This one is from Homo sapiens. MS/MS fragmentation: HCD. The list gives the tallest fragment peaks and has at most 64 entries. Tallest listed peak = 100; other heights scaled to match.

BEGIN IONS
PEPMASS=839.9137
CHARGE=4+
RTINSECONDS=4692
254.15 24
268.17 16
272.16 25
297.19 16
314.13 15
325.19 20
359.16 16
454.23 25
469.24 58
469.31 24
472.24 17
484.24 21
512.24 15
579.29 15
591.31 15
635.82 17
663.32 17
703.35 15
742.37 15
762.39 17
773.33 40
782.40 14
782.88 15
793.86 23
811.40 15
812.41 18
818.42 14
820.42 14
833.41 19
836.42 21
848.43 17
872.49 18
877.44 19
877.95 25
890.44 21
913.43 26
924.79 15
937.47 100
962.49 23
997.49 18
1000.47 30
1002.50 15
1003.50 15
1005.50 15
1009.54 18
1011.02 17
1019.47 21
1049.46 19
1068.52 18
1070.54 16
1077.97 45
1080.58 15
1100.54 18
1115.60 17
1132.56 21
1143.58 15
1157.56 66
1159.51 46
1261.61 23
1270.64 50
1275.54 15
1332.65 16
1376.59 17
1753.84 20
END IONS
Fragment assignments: 254.15 -> b3-H2O | 268.17 -> internal PAV | 272.16 -> b3 | 314.13 -> internal PES | 325.19 -> b4-H2O | 359.16 -> internal GTAE | 454.23 -> b5-H2O | 469.24 -> y9^2 | 472.24 -> b5 | 484.24 -> internal PESAV | 579.29 -> y11^2 | 635.82 -> y12^2 | 877.44 -> y17^2 | 877.95 -> y17^2+i | 924.79 -> y27^3 | 937.47 -> y9 | 962.49 -> y19^2 | 1002.50 -> y20-NH3^2 | 1005.50 -> y29^3 | 1011.02 -> y20^2 | 1070.54 -> y21-H2O^2 | 1100.54 -> y10 | 1157.56 -> y11 | 1270.64 -> y12
Suggested sequence: LGTAEIEDAIADHPAVPESAVIGYPHDIKGEAA
Conf.: very likely
Next best: none
PTMs: none; Elemental formula: C148H230N38O51; Calculated monoisotopic mass: 3355.6572 Da; Error: -9.4 ppm; Intensity explained: 45%; From protein: Acetyl-coenzyme A synthetase 2-like, mitochondrial (ACSS1, Q9NUB1); Residues: 560-592